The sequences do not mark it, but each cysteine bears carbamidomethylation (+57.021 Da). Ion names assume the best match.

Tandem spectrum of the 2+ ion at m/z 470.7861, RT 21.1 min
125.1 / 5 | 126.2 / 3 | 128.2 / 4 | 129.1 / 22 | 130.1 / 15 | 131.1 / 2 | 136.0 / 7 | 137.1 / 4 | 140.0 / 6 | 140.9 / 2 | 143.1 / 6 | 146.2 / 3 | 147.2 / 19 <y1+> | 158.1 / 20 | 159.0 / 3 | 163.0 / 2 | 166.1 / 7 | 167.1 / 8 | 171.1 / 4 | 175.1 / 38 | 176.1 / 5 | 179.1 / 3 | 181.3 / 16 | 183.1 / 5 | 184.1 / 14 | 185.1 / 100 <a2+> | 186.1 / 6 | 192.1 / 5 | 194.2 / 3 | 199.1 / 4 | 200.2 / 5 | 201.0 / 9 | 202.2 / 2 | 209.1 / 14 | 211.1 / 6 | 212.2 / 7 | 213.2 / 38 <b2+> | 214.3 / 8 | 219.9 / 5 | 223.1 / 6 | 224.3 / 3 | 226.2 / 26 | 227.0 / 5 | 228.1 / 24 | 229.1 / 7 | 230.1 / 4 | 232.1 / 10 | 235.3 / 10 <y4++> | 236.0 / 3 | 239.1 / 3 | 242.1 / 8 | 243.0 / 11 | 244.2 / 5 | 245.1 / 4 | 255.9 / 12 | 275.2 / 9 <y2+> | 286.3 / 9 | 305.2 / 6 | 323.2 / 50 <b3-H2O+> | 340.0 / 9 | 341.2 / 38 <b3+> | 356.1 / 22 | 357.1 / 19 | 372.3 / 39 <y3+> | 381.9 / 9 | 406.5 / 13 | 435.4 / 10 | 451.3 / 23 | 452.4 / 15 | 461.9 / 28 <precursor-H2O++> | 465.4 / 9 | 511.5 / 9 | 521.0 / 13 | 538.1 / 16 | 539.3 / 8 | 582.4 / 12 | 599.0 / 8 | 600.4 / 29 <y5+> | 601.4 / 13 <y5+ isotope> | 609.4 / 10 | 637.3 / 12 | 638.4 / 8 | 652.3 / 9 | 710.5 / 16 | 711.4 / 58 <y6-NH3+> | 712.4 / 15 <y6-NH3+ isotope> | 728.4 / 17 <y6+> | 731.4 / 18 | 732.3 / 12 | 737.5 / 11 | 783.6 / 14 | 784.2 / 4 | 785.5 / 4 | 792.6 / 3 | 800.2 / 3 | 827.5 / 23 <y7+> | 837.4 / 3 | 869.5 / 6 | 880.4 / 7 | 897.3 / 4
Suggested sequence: IVQMPPKK - 99%
Formula: C43H77N11O10S; Calculated mass: 939.5576 Da; Explained intensity: 39%; Bond coverage: 7 of 7; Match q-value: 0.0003; From protein: Propionyl-CoA carboxylase beta chain (MSMEG_1813, A0QTE7); Organism: Mycolicibacterium smegmatis; Observed mass: 939.558 Da; Residues whose order the peaks leave open: none

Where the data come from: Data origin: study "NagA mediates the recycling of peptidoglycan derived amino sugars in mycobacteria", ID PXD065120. Taxon: Mycolicibacterium smegmatis. Sample conditions: material: whole cells; medium: Middlebrook 7H9; time: mid-exponential phase (OD600 0.8); genotype: wild type. Peptides were produced with trypsin as the protease. MS instrument: Orbitrap Fusion. MS2 resolution: low (0.5 m/z tolerance).